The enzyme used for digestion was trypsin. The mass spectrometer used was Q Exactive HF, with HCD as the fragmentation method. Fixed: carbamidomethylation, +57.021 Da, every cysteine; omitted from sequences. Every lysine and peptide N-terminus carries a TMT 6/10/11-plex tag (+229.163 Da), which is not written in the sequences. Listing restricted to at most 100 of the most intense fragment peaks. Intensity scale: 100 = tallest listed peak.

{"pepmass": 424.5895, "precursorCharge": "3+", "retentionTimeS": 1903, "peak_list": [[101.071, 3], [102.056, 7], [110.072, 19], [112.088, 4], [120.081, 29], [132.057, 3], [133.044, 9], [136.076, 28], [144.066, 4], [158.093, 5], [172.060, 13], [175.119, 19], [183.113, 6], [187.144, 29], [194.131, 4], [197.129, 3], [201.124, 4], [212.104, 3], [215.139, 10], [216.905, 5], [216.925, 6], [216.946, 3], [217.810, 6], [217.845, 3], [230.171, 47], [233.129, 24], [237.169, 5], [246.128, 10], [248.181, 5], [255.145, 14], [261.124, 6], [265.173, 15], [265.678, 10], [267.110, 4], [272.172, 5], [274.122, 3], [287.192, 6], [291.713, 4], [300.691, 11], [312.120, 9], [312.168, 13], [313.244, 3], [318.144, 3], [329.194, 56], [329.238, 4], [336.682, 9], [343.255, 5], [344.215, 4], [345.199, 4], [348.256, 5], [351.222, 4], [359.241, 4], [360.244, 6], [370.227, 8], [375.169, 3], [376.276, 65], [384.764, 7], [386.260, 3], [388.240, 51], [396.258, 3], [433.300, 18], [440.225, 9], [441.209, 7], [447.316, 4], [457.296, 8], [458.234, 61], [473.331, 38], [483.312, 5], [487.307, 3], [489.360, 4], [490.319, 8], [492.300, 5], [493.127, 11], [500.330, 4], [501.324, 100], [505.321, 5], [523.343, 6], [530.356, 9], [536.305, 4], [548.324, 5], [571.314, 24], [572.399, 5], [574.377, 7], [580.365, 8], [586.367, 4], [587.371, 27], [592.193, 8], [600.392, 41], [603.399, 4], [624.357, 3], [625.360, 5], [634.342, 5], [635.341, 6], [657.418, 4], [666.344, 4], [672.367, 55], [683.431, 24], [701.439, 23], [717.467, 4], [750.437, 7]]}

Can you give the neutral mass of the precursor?
Result 1270.747 Da; calc: (m/z − 1.00728) × 3.

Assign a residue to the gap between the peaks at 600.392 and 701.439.
The match is threonine (T): gap 101.047, residue mass 101.048.

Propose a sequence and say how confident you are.
GTIVTIEGPR
Chance of being right: 99%

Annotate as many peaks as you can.
175.119	y1
272.172	y2
329.194	y3
458.234	y4
571.314	y5
672.367	y6
336.682	y6^2
287.192	b1
388.240	b2
501.324	b3
600.392	b4
701.439	b5
158.093	y1-NH3
255.145	y2-NH3
312.168	y3-NH3
440.225	y4-H2O
441.209	y4-NH3
370.227	b2-H2O
483.312	b3-H2O
683.431	b5-H2O
360.244	a2
473.331	a3
572.399	a4
183.113	internal-VT-H2O
187.144	internal-TI-CO
197.129	internal-TI-H2O
201.124	internal-VT
215.139	internal-TI
102.056	Imm-E
112.088	Imm-R-NH3
230.171	cleaved tag

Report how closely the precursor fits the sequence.
Since the calculated m/z is 424.5889, the error works out to +1.5 ppm.

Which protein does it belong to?
S-methyl-5'-thioadenosine phosphorylase (Mtap, Q7TP15), residues 250 to 259.

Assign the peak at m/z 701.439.
The peak at m/z 701.439 is the ion b5, which here means the first 5 residues (GTIVT), charge 1+.

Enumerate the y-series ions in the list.
y1, y2, y3, y4, y5 and y6.